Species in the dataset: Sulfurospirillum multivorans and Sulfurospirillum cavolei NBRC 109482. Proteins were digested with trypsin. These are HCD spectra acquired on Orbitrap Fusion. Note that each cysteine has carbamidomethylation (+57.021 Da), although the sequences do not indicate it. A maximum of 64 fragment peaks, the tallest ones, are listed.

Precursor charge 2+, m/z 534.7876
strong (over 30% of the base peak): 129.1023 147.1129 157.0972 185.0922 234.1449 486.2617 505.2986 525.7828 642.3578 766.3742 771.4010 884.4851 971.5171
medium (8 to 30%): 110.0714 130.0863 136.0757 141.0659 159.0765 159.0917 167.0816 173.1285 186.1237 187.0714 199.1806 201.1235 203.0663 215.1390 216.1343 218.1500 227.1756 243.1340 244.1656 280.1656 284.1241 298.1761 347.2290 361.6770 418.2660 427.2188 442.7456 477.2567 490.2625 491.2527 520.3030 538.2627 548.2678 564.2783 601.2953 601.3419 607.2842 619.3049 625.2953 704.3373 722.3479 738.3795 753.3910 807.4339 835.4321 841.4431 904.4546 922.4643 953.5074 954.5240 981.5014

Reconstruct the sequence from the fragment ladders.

Precursor m/z = 534.7876, charge = 2+, neutral mass = 1067.561 Da.

Stepping through the y ions from the C-terminus, beginning from water plus a proton (19.018):
y1 147.1129: +128.0951 = K
y2 234.1449: +87.0320 = S
y3 347.2290: +113.0841 = L/I
y4 418.2660: +71.0370 = A
y5 505.2986: +87.0326 = S
y6 642.3578: +137.0592 = H
y7 771.4010: +129.0432 = E
y8 884.4851: +113.0841 = L/I
y9 971.5171: +87.0320 = S
The gap from the last y ion to the whole peptide (MH+) is 97.05, which corresponds to P

From the N-terminus, the b series, with one proton (1.007) as its origin:
b2 185.0922: +184.0849 = a mass that would fit P + S
b3 298.1761: +113.0839 = L/I
b4 427.2188: +129.0427 = E
b5 564.2783: +137.0595 = H
b7 722.3479: +158.0696 = a mass that would fit A + S, or G + T
b8 835.4321: +113.0842 = L/I
b9 922.4643: +87.0322 = S
Mass difference, last b ion to MH+ minus H2O: 128.09 = K

The peptide in the match is PSIEHSALSK, at 1067.561 Da by calculation. Telling L from I takes more than these masses.

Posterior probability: 99%
Explained peaks:
110.0714  imm. H
129.1023  y1-H2O
130.0863  y1-NH3
141.0659  internal SA-H2O
147.1129  y1
157.0972  a2
159.0765  internal SA
167.0816  b2-H2O
173.1285  internal SI-CO
185.0922  b2
201.1235  internal SI
215.1390  internal IE-CO
216.1343  y2-H2O
234.1449  y2
243.1340  internal IE
280.1656  b3-H2O
298.1761  b3
347.2290  y3
361.6770  b7++
418.2660  y4
427.2188  b4
442.7456  y8++
477.2567  y9-H2O++
486.2617  y9++
505.2986  y5
525.7828  precursor-H2O++
564.2783  b5
642.3578  y6
704.3373  b7-H2O
722.3479  b7
753.3910  y7-H2O
771.4010  y7
807.4339  a8
835.4321  b8
884.4851  y8
904.4546  b9-H2O
922.4643  b9
953.5074  y9-H2O
971.5171  y9